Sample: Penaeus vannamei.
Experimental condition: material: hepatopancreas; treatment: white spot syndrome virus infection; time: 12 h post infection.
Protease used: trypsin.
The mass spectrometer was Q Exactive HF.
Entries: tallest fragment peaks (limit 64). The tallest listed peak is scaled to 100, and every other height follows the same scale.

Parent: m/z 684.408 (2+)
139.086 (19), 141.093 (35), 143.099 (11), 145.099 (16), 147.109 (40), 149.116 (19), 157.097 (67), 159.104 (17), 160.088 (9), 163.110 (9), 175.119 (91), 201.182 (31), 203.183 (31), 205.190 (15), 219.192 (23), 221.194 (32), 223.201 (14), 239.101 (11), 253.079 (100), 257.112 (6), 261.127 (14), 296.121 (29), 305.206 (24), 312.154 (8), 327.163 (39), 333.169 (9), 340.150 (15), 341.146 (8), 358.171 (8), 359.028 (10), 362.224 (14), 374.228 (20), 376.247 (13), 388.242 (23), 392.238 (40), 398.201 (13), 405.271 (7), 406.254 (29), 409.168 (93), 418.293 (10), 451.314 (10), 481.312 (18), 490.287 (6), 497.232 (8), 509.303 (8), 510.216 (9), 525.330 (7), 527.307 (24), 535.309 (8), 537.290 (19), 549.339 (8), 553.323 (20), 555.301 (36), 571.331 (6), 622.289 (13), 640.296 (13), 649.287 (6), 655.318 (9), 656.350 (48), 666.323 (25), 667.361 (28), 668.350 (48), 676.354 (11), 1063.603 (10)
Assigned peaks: {"y1": 451.314, "b1": 376.247, "b2": 490.287, "b4": 676.354}
Putative IDs:
1. (+304.21)-ANADIQK(+304.21) (30%)
2. (+304.21)-ANADLQK(+304.21) (25%)
3. other (45%)
Neutral mass: 1366.801 Da